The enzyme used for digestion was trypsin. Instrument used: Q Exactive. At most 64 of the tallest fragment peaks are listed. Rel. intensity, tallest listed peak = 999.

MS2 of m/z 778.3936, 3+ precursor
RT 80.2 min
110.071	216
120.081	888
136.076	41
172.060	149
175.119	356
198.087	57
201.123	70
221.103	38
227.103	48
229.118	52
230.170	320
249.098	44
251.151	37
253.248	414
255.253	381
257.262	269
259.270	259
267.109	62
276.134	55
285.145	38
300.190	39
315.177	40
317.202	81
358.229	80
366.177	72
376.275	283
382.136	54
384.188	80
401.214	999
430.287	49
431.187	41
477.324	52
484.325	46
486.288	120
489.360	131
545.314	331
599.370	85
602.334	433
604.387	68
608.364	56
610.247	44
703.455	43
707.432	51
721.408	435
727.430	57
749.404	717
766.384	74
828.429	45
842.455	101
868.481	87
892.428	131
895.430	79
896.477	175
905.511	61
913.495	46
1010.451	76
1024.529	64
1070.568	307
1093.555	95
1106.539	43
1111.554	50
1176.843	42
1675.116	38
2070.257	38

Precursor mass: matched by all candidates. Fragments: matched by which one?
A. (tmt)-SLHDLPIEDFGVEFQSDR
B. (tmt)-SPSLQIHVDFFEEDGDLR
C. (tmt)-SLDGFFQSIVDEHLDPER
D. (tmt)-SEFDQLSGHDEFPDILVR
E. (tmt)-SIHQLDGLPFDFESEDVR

(C)
Compare the matched b and y ions: 3 for A, 2 for B, 13 for C, 3 for D and 3 for E.

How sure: 99%
Ion assignments: 175.119 y1, 401.214 y3, 766.384 y6, 895.430 y7, 1010.451 y8, 317.202 b1, 430.287 b2, 545.314 b3, 602.334 b4, 749.404 b5, 896.477 b6, 1024.529 b7, 1111.554 b8, 384.188 y3-NH3, 1093.555 b8-H2O, 721.408 a5, 868.481 a6, 201.123 internal SI, 227.103 internal PE, 229.118 internal LD, 249.098 internal EH-H2O, 251.151 internal HL, 267.109 internal EH, 276.134 internal FQ, 300.190 internal SIV, 366.177 internal HLD, 382.136 internal DEH, 110.071 imm H, 120.081 imm F, 230.170 cleaved tag